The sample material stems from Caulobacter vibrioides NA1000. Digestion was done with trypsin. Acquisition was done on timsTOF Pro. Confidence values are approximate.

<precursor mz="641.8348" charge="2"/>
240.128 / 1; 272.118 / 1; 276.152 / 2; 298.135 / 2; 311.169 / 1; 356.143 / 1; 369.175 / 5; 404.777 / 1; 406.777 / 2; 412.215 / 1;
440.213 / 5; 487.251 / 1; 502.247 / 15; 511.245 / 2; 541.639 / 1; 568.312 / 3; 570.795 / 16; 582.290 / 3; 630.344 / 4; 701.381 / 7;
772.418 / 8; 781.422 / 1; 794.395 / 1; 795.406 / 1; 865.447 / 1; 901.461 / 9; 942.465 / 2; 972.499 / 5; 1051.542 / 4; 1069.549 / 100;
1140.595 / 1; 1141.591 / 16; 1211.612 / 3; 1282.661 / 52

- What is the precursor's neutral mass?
  1281.655 Da. Working: subtract the proton mass 1.00728 from the m/z, then multiply by 2.

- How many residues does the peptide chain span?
  Residue count: 12.

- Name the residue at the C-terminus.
  Arginine (R)

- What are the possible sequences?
  * AAAPAERGPTWR [99%]

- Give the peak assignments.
  b4	311.17
internal APAE	369.18
b6	511.25
y10^2	570.80
y6	772.42
y7	901.46
y8	972.50
y9-H2O	1051.54
y9	1069.55
y10	1140.60
y11	1211.61
prec	1282.66

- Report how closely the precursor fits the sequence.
  Computed m/z 641.8362, giving -2.2 ppm error.

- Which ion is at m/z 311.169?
  The peak at m/z 311.169 comes from b4, that is, the first 4 residues (AAAP), charge 1+.